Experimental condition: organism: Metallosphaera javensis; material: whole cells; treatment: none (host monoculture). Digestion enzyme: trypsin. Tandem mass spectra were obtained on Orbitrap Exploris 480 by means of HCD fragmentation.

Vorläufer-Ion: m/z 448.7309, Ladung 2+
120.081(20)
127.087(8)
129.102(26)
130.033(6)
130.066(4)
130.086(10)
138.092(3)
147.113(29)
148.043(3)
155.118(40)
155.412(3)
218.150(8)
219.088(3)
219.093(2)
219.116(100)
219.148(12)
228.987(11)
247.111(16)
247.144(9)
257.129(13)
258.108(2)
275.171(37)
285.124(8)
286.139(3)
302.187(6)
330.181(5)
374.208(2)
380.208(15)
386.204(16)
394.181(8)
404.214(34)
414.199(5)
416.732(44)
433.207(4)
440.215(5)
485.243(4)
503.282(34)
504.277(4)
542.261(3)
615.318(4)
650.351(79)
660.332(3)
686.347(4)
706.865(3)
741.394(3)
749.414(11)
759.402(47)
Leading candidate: M(+15.99)VFVEGAK (very strong, 99%)
Mods: oxidation on M1 | Calculated mass: 895.4473 Da | Mass error: -0.1 ppm | Matched intensity: 73% | Measured neutral mass: 895.447 Da | Residues the ladder does not order: none
Peak labels:
* 120.081 = imm F
* 129.102 = y1-H2O
* 130.086 = y1-NH3
* 147.113 = y1
* 218.150 = y2
* 219.116 = a2
* 219.148 = internal VF-CO
* 247.111 = b2
* 247.144 = internal VF
* 258.108 = internal EGA
* 275.171 = y3
* 286.139 = internal VEG
* 330.181 = b3-CH4SO
* 386.204 = y4-H2O
* 394.181 = b3
* 404.214 = y4
* 416.732 = parent-CH4SO^2
* 433.207 = internal FVEG
* 440.215 = parent-NH3^2
* 503.282 = y5
* 615.318 = b6-CH4SO
* 650.351 = y6
* 686.347 = b7-CH4SO
* 749.414 = y7